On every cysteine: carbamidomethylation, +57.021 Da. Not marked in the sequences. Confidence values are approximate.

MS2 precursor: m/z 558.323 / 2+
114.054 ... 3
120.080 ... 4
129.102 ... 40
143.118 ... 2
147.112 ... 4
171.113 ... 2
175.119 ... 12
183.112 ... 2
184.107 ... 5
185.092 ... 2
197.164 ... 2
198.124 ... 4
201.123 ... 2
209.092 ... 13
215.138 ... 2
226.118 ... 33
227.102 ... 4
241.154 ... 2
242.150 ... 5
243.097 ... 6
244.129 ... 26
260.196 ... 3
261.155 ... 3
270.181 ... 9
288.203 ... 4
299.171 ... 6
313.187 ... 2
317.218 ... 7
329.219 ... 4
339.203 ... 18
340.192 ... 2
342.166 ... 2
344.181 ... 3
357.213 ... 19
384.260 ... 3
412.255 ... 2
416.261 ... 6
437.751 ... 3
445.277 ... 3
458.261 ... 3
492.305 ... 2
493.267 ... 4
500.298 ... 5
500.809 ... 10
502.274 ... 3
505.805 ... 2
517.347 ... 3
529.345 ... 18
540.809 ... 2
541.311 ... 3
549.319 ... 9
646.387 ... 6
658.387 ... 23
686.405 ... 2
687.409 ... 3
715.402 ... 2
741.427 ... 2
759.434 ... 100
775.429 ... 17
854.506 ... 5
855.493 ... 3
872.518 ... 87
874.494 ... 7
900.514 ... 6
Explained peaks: y1 (175.119) | y2 (288.203) | y3 (416.261) | y4 (529.345) | y5 (658.387) | y6 (759.434) | y7 (872.518) | y8++ (500.809) | b2 (244.129) | b3 (357.213) | b4 (458.261) | y6-H2O (741.427) | y7-H2O (854.506) | y7-NH3 (855.493) | b2-H2O (226.118) | b2-NH3 (227.102) | b3-H2O (339.203) | a3 (329.219) | prec-H2O++ (549.319) | int LT (215.138) | int LQ (242.150) | int LTE (344.181)
Ranking:
* DKLTELQLR (prob. 99%)
Molecular formula: C48H86N14O16
Bond coverage: 8 of 8
Source protein: Transmembrane emp24 domain-containing protein 4 (TMED4, Q7Z7H5)
Protein's organism: Homo sapiens
Observed mass: 1114.631 Da
Residues whose order the peaks leave open: none

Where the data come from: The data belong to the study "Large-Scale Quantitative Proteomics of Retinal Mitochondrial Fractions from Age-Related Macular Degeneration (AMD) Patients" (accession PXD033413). The sample under study is from Homo sapiens. The sample: material: retinal pigment epithelium, organelle-enriched fraction; clinical group: early AMD (Minnesota Grading System stage 2). The digestion used trypsin. Tandem mass spectra were obtained on Orbitrap Fusion Lumos.